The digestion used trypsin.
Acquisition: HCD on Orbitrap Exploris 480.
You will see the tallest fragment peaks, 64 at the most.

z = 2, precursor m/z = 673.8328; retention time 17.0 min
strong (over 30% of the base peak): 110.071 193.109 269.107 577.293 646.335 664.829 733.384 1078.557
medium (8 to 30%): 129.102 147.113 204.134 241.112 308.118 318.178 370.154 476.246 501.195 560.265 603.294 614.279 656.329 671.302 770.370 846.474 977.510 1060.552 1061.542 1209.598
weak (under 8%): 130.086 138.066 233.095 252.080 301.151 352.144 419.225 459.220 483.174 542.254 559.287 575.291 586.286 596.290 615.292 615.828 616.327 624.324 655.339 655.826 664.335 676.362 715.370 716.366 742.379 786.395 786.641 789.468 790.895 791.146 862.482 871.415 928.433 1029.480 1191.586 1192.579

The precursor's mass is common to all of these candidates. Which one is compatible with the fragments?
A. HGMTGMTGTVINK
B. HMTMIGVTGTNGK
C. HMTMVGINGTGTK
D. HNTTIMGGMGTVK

Answer B: HMTMIGVTGTNGK. How many b and y ions match? 3 for A, 21 for B, 10 for C and 2 for D.

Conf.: secure, 99%
What each peak is:
mz,ion
269.11,b2
1078.56,y11
110.07,immonium H
733.38,y8
664.83,parent-H2O^2
577.29,y6
846.47,y9
1209.60,y12
129.10,y1-H2O
241.11,a2
476.25,y5
977.51,y10
614.28,b5
370.15,b3
501.20,b4
204.13,y2
770.37,b7
318.18,y3
1060.55,y11-H2O
560.27,y6-NH3
671.30,b6
147.11,y1
301.15,y3-NH3
586.29,a5
419.23,y4
676.36,y7
559.29,y6-H2O
459.22,y5-NH3
1192.58,y12-NH3
871.42,b8
1191.59,y12-H2O
742.38,a7
130.09,y1-NH3
1029.48,b10
233.10,internal-MT
715.37,y8-H2O
352.14,b3-H2O
928.43,b9